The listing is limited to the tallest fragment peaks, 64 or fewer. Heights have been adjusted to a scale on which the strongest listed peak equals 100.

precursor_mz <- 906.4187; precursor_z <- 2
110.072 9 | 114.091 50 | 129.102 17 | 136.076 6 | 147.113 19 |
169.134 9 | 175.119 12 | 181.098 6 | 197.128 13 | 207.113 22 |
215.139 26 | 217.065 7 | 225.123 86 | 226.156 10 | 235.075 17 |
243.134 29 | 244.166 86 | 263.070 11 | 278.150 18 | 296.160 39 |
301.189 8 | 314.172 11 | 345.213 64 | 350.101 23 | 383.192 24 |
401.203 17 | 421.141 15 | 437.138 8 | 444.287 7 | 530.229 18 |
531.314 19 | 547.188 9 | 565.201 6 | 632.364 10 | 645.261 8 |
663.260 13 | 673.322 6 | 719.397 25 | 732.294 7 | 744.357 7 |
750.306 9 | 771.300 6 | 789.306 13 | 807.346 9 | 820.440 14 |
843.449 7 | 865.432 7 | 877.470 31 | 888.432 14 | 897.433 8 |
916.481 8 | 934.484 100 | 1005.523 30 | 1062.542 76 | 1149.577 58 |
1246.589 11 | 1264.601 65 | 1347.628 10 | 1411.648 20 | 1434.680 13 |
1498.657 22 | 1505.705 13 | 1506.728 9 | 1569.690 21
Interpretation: [+42.0106]-VTASM[+15.9949]DSGAGGTSTSVTPK, probability 80%
Precursor neutral mass: 1810.823 Da
Ions assigned: 934.484 -> y10 | 244.166 -> y2 | 225.123 -> b2-H2O | 1062.542 -> y12 | 1264.601 -> y14 | 345.213 -> y3 | 1149.577 -> y13 | 114.091 -> a1 | 296.160 -> b3-H2O | 877.470 -> y9 | 1005.523 -> y11 | 243.134 -> b2 | 215.139 -> a2 | 719.397 -> y7 | 383.192 -> b4-H2O | 350.101 -> int(SM[+15.9949]D) | 1498.657 -> y16 | 1569.690 -> y17 | 1411.648 -> y15 | 147.113 -> y1 | 531.314 -> y5 | 530.229 -> b5-H2O | 235.075 -> int(SM[+15.9949]) | 129.102 -> y1-H2O | 401.203 -> b4 | 421.141 -> int(ASM[+15.9949]D) | 820.440 -> y8 | 789.306 -> b8-H2O | 1505.705 -> y17-CH4SO | 1434.680 -> y16-CH4SO | 663.260 -> b6 | 1246.589 -> y14-H2O | 263.070 -> int(M[+15.9949]D) | 314.172 -> b3 | 226.156 -> y2-H2O | 632.364 -> y6 | 750.306 -> b7 | 645.261 -> b6-H2O | 916.481 -> y10-H2O | 444.287 -> y4 | 732.294 -> b7-H2O | 217.065 -> int(SM[+15.9949]-H2O)

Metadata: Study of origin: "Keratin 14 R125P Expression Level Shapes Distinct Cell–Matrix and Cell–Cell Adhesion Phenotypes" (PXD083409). The sample under study is from Homo sapiens. The sample: material: integrin adhesion complexes from keratinocytes; time: 72 h culture; extract: DTBP-crosslinked integrin adhesion complex isolation, in-gel trypsin digestion. Enzyme: trypsin. Spectra were acquired on Q Exactive HF.